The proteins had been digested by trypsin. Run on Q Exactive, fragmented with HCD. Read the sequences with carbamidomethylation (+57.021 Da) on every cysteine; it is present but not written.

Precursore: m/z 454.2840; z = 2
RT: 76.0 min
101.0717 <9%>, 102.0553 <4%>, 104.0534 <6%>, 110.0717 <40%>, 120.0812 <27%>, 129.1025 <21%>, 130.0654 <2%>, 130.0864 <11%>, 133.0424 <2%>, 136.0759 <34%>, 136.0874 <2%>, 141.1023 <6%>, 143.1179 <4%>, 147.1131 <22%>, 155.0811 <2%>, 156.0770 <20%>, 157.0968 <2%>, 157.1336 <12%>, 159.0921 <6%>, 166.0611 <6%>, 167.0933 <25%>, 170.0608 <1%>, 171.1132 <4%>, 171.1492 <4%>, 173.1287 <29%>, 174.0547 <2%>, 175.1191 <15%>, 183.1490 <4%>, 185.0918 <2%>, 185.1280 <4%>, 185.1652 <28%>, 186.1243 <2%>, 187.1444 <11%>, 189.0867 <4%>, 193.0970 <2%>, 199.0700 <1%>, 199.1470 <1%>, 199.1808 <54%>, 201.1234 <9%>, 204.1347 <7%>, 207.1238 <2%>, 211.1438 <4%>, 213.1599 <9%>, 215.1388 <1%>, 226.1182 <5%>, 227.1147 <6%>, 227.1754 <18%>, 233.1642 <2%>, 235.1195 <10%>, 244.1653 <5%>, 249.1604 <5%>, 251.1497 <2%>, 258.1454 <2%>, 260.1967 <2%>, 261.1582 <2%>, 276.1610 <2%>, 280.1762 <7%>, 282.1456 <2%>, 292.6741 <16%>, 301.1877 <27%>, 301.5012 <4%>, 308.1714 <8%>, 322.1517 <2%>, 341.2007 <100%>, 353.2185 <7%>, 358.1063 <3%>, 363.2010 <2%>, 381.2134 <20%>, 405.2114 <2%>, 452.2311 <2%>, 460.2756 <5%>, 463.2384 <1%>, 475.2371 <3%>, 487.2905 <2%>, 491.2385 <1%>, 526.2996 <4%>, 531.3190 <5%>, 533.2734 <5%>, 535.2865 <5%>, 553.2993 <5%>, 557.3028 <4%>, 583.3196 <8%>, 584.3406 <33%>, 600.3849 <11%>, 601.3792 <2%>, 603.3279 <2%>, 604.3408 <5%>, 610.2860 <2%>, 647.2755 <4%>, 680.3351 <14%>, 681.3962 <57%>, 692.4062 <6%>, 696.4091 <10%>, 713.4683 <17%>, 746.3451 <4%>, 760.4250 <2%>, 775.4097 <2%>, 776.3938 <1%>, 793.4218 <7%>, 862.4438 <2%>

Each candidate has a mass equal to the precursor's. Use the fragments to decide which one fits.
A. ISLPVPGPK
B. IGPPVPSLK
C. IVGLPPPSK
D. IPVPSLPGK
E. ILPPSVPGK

Select E (ILPPSVPGK). Matched b and y ions by option: 5 for A, 3 for B, 2 for C, 4 for D and 9 for E.

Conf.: 98%
Interpreted peaks: [(341.20, "y7^2"), (681.40, "y7"), (199.18, "a2"), (584.34, "y6"), (301.19, "y3"), (147.11, "y1"), (129.10, "y1-H2O"), (381.21, "PPSV internal"), (227.18, "b2"), (292.67, "y6^2"), (130.09, "y1-NH3"), (204.13, "y2"), (535.29, "PPSVPG internal"), (487.29, "y5"), (186.12, "y2-H2O"), (282.15, "PPS internal")]